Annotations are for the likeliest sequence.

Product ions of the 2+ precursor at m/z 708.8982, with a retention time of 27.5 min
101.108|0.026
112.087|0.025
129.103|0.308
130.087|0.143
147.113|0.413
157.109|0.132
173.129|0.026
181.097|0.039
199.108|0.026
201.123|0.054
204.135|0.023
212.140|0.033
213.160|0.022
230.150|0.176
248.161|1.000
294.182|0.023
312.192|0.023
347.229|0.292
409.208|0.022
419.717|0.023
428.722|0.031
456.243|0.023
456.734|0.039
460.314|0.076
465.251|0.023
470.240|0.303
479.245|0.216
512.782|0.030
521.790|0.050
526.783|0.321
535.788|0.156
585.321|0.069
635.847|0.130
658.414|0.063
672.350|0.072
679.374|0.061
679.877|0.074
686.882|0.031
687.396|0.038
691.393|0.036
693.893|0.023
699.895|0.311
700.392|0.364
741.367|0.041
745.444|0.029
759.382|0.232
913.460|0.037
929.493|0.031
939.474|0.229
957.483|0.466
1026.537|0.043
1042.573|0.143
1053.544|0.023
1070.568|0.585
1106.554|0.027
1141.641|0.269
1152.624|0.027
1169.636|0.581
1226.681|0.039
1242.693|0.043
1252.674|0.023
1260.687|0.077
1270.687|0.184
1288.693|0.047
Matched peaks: 101.108 (Imm-K), 112.087 (Imm-R-NH3), 129.103 (y1-H2O), 130.087 (y1-NH3), 147.113 (y1), 173.129 (internal-LS-CO), 181.097 (internal-PT-H2O), 199.108 (internal-PT), 201.123 (internal-LS), 213.160 (internal-LV), 230.150 (y2-H2O), 248.161 (y2), 294.182 (internal-PTL-H2O), 312.192 (internal-PTL), 347.229 (y3), 419.717 (b8-H2O++), 428.722 (b8++), 460.314 (y4), 470.240 (b9-H2O++), 479.245 (b9++), 526.783 (b10-H2O++), 535.788 (b10++), 585.321 (b11++), 635.847 (b12++), 658.414 (y6), 672.350 (b6), 699.895 (p-H2O++), 700.392 (p-NH3++), 741.367 (b7-H2O), 745.444 (y7), 759.382 (b7), 929.493 (a9), 939.474 (b9-H2O), 957.483 (b9), 1042.573 (a10), 1053.544 (b10-NH3), 1070.568 (b10), 1141.641 (a11), 1169.636 (b11), 1242.693 (a12), 1252.674 (b12-H2O), 1260.687 (y12), 1270.687 (b12)
Leading candidate: RPLSSMSPTLVTK [0.99]
Mods: none
Chemical formula: C61H109N17O19S
Share of listed intensity explained: 90%
Bonds covered: 8 of 12
Species: Photorhabdus laumondii
Precursor neutral mass: 1415.782 Da
Order taken from the database: P2-M6

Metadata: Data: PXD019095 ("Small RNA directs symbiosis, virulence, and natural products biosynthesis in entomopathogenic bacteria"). Organism(s): Photorhabdus laumondii. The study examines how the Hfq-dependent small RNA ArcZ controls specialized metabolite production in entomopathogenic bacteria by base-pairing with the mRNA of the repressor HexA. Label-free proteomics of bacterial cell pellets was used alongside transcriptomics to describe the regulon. The digestion used trypsin. The instrument was Q Exactive.